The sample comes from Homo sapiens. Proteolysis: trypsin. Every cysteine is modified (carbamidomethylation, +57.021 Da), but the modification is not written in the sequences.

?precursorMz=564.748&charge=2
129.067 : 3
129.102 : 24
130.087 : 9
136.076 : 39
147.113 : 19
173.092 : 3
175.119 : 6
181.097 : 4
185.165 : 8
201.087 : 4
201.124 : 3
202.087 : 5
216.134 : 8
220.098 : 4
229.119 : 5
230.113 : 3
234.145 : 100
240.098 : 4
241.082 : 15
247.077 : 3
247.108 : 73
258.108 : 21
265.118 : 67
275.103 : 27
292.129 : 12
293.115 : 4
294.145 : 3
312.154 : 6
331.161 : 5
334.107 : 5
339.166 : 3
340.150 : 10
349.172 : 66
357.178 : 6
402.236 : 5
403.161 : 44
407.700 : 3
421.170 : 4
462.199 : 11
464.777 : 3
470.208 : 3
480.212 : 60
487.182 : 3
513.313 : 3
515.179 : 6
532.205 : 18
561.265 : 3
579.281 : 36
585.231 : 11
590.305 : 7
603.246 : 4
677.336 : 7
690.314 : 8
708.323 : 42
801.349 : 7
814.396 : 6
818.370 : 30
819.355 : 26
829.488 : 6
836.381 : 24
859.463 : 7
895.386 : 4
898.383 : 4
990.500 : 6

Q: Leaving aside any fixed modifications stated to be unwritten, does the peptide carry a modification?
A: Yes. What should be reported: deamidation on N7.

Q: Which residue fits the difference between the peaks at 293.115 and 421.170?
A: The distance between the peaks is 128.055, which fits the residue mass of glutamine (Q), 128.059.

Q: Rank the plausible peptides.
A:
#1 EYQEVMN(deam)SK: 0.99

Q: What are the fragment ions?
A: 129.102 (y1-H2O), 130.087 (y1-NH3), 136.076 (Imm-Y), 147.113 (y1), 201.124 (internal-EV-CO), 216.134 (y2-H2O), 229.119 (internal-EV), 230.113 (internal-QE-CO), 234.145 (y2), 240.098 (internal-QE-H2O), 258.108 (internal-QE), 265.118 (a2), 275.103 (b2-H2O), 292.129 (internal-YQ), 293.115 (b2), 331.161 (y3-H2O), 334.107 (internal-MN(deam)S), 339.166 (internal-QEV-H2O), 349.172 (y3), 357.178 (internal-QEV), 403.161 (b3-H2O), 421.170 (b3), 462.199 (y4-H2O), 480.212 (y4), 532.205 (b4-H2O), 561.265 (y5-H2O), 579.281 (y5), 690.314 (y6-H2O), 708.323 (y6), 818.370 (y7-H2O), 819.355 (y7-NH3), 836.381 (y7)

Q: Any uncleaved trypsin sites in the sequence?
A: None were missed.

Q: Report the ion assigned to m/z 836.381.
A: The ion y7 accounts for m/z 836.381: the last 7 residues (QEVMNSK), charge 1+.